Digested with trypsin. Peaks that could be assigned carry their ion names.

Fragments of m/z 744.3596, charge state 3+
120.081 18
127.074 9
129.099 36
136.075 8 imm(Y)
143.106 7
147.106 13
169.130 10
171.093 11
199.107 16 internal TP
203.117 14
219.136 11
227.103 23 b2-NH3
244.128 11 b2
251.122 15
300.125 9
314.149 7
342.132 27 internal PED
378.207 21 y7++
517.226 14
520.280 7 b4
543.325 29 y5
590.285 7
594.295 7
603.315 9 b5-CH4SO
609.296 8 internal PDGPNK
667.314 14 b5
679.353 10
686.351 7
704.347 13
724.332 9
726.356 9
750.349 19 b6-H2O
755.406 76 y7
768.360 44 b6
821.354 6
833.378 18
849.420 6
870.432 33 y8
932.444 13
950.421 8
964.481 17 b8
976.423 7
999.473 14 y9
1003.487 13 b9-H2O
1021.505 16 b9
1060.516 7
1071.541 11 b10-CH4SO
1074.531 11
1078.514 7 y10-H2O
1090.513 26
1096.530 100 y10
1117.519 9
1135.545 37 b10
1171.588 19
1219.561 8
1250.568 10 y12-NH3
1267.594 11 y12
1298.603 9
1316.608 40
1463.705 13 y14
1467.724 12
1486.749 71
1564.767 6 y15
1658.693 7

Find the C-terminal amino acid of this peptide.
Lysine (K).

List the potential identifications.
  KDYIM[Oxidation]TPVGNPEDPDGPNKK - very high, 99%
Another precursor seems to contribute: GLPESAVQDGQETR, charge 2, m/z 743.86; its peaks: y7 833.38, y8 932.44, y10 1090.51, y11 1219.56, y12 1316.61